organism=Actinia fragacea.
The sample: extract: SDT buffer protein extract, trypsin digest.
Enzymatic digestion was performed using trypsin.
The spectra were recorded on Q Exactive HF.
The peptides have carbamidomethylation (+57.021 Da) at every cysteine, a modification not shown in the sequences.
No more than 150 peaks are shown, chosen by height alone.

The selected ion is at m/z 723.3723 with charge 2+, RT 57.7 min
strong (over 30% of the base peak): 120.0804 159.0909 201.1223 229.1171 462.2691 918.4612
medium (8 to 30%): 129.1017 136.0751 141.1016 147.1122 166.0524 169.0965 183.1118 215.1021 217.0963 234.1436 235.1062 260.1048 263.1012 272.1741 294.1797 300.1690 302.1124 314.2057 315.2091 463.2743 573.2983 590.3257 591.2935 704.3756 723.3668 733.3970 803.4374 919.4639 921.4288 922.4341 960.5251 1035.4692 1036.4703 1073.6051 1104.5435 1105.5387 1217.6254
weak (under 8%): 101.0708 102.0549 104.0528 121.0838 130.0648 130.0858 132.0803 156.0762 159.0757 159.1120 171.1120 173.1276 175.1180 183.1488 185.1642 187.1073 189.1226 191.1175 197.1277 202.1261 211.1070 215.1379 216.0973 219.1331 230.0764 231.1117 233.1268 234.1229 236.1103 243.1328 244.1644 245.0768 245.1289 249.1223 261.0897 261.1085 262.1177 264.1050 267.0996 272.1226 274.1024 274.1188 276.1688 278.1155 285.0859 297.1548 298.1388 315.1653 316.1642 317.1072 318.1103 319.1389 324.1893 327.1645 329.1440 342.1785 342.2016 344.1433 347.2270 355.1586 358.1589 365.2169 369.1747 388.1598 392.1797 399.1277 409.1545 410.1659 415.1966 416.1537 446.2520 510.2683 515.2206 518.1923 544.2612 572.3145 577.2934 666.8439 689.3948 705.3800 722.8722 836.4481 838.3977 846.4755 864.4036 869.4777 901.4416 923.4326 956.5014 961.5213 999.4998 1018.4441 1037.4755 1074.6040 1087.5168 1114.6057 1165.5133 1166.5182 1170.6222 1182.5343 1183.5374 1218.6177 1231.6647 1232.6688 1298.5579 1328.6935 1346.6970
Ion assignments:
y1 +K	147.1122
y2 +F	294.1797
y3 +A	365.2169
y4 +P	462.2691
y5 +Q	590.3257
y6 +V	689.3948
y7 +N	803.4374
y8 +D	918.4612
y9 +W	1104.5435
y10 +L	1217.6254
b2 +EV	229.1171
b3 +L	342.2016
y1-H2O	129.1017
y1-NH3	130.0858
y2-H2O	276.1688
y5-NH3	573.2983
y8-NH3	901.4416
y9-NH3	1087.5168
y9-NH3^2	544.2612
b2-H2O	211.1070
b3-H2O	324.1893
b4-H2O	510.2683
b7-H2O	838.3977
a1	102.0549
a2	201.1223
a3	314.2057
p^2	723.3668
internal PA-CO	141.1016
internal PA	169.0965
internal DN	230.0764
internal LW-CO	272.1741
internal WD-CO	274.1188
internal QPA	297.1548
internal LW	300.1690
internal WD	302.1124
internal PAF	316.1642
internal DNV	329.1440
internal NVQ	342.1785
internal LWD	415.1966
internal WDN	416.1537
internal WDNV	515.2206
immonium Q	101.0708
immonium F	120.0804
immonium W	159.0909
immonium F isotope	121.0838
a2 isotope	202.1261
y4 isotope	463.2743
y8 isotope	919.4639
y9 isotope	1105.5387
Top hit: EVLWDNVQPAFK
P(correct): 0.99
Modifications: none; Monoisotopic mass: 1444.7351 Da; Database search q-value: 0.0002; Order not fixed by the main ion series: E1-V2